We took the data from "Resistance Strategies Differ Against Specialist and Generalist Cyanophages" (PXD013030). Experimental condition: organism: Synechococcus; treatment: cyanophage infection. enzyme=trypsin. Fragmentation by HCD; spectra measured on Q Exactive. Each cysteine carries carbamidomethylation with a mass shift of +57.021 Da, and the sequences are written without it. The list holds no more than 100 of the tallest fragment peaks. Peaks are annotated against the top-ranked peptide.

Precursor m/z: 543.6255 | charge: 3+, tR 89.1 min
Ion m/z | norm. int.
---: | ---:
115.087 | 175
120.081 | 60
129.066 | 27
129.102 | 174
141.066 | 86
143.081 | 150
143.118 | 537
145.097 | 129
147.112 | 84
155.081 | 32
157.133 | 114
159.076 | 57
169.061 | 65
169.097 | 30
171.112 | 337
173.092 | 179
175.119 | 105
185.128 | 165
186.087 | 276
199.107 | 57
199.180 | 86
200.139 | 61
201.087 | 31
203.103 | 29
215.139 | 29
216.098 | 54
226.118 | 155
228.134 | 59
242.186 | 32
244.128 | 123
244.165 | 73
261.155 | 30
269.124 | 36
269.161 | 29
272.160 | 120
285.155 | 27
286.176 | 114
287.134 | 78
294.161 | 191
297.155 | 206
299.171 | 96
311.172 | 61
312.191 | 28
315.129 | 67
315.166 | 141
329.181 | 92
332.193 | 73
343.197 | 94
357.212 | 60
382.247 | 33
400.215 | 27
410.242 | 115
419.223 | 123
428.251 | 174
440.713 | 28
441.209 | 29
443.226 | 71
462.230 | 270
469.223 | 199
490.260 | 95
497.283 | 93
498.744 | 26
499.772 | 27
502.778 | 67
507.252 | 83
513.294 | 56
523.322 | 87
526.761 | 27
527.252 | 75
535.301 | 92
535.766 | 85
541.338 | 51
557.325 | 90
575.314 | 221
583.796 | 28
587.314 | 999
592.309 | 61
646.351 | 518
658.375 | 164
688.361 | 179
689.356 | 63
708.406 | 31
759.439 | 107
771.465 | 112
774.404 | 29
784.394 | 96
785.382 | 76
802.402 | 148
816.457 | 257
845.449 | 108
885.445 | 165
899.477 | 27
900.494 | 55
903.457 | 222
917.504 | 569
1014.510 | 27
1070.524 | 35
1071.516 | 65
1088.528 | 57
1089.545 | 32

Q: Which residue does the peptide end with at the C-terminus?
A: The residue is lysine (K).

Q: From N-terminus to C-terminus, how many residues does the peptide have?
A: 18 amino acid residues.

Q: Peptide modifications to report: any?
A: No, none to report.

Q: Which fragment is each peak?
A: 147.112 y1 +K | 332.193 y4 +GGA | 419.223 y5 +S | 490.260 y6 +A | 587.314 y7 +P | 294.161 y7 2+ | 688.361 y8 +T | 802.402 y9 +N | 903.457 y10 +T | 1088.528 y12 +GQ | 143.081 b2 +AA | 244.128 b3 +T | 315.166 b4 +A | 428.251 b5 +L | 541.338 b6 +I | 129.102 y1-H2O | 200.139 y2-H2O | 285.155 y7-H2O 2+ | 784.394 y9-H2O | 785.382 y9-NH3 | 885.445 y10-H2O | 443.226 y10-H2O 2+ | 507.252 y11-H2O 2+ | 1070.524 y12-H2O | 1071.516 y12-NH3 | 535.766 y12-H2O 2+ | 592.309 y13-H2O 2+ | 226.118 b3-H2O | 297.155 b4-H2O | 410.242 b5-H2O | 523.322 b6-H2O | 708.406 b8-H2O | 115.087 a2 | 186.087 int(GGA) | 216.098 int(ASG) | 269.124 int(GQT-H2O) | 286.176 int(TAL) | 287.134 int(GQT) | 299.171 int(IGQ) | 357.212 int(ATAL) | 400.215 int(IGQT) | 441.209 int(PASGGA)

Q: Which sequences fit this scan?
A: AATALIGQTNTPASGGAK
Confidence: high

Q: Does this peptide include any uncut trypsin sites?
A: Missed cleavages: none.